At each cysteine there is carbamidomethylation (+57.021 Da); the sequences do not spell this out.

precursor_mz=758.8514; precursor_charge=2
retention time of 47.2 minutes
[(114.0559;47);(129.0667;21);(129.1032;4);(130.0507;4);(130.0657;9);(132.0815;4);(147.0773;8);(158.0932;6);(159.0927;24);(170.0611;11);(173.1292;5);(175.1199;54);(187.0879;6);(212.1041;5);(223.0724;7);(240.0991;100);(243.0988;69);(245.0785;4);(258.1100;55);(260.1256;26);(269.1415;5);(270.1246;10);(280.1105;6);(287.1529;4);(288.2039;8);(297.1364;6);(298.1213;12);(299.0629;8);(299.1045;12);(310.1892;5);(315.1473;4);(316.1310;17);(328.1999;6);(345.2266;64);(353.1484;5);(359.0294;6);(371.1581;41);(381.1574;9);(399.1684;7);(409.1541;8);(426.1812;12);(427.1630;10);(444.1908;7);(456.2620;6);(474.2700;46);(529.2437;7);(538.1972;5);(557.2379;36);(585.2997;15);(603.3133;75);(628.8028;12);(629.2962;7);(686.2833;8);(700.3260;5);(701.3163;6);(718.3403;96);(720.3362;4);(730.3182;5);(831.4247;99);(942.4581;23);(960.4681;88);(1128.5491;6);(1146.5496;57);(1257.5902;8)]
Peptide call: [+42.0106]-AEQWELDEEGIR, 99%
Modified residues: acetylation on the N-terminus | Formula: C65H97N17O25 | Calculated mass: 1515.6842 Da | Error: +2.7 ppm | Share of listed intensity explained: 83% | Backbone bonds with an ion: 11 of 11
Fragment ions: {"240.0991": "int EQ-H2O", "831.4247": "y7", "718.3403": "y6", "960.4681": "y8", "603.3133": "y5", "243.0988": "b2", "345.2266": "y3", "1146.5496": "y9", "258.1100": "int EQ", "175.1199": "y1", "114.0559": "b1", "474.2700": "y4", "371.1581": "b3", "557.2379": "b4", "159.0927": "imm W", "942.4581": "y8-H2O", "316.1310": "int WE", "585.2997": "y5-H2O", "628.8028": "y10-H2O++", "298.1213": "int WE-H2O", "426.1812": "int EQW-H2O", "288.2039": "y2", "686.2833": "b5", "1257.5902": "y10-NH3", "444.1908": "int EQW", "629.2962": "y10-NH3++", "529.2437": "a4", "328.1999": "y3-NH3", "158.0932": "y1-NH3", "456.2620": "y4-H2O", "701.3163": "y6-NH3", "353.1484": "b3-H2O", "700.3260": "y6-H2O", "245.0785": "int DE", "315.1473": "int QW", "287.1529": "int QW-CO"}

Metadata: The sample analysed here came from Homo sapiens. Digestion: trypsin. Frag. method: HCD.